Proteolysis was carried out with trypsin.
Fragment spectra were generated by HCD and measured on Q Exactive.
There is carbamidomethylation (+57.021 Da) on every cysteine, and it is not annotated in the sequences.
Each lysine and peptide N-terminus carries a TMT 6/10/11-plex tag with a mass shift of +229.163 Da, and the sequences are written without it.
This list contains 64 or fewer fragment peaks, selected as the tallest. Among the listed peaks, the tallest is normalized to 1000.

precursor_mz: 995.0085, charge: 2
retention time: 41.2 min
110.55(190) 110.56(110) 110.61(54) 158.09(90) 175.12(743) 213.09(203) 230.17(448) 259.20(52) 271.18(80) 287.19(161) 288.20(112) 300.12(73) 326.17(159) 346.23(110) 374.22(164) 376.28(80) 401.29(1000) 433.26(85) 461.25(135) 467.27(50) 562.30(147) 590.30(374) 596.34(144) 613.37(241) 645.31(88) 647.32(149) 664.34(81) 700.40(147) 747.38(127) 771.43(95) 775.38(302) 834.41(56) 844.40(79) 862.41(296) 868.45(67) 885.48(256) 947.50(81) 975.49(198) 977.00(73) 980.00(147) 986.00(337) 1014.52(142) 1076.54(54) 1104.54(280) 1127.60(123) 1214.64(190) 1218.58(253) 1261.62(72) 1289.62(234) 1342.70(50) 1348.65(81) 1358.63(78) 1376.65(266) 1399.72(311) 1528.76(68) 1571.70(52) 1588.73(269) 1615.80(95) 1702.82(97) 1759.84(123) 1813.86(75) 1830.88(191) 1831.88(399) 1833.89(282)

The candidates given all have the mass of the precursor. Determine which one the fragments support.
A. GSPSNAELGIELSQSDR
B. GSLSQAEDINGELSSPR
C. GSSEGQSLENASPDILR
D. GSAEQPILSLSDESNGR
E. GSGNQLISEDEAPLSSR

C. Number of matched b and y ions: 6 for A, 5 for B, 28 for C, 5 for D and 5 for E.

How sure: 0.99
Annotation:
m/z 158.09: y1-17
m/z 175.12: y1
m/z 213.09: internal PD
m/z 230.17: cleaved tag
m/z 259.20: a1
m/z 271.18: y2-17
m/z 287.19: b1
m/z 288.20: y2
m/z 300.12: internal SPD
m/z 326.17: internal PDI
m/z 346.23: a2
m/z 374.22: b2
m/z 401.29: y3
m/z 433.26: a3
m/z 461.25: b3
m/z 562.30: a4
m/z 590.30: b4
m/z 596.34: y5-17
m/z 613.37: y5
m/z 647.32: b5
m/z 700.40: y6
m/z 747.38: a6
m/z 771.43: y7
m/z 775.38: b6
m/z 834.41: a7
m/z 844.40: b7-18
m/z 862.41: b7
m/z 868.45: y8-17
m/z 885.48: y8
m/z 947.50: a8
m/z 975.49: b8
m/z 986.00: prec-18^2
m/z 1014.52: y9
m/z 1076.54: a9
m/z 1104.54: b9
m/z 1127.60: y10
m/z 1214.64: y11
m/z 1218.58: b10
m/z 1261.62: a11
m/z 1289.62: b11
m/z 1342.70: y12
m/z 1348.65: a12
m/z 1358.63: b12-18
m/z 1376.65: b12
m/z 1399.72: y13
m/z 1528.76: y14
m/z 1571.70: b14-17
m/z 1588.73: b14
m/z 1615.80: y15
m/z 1702.82: y16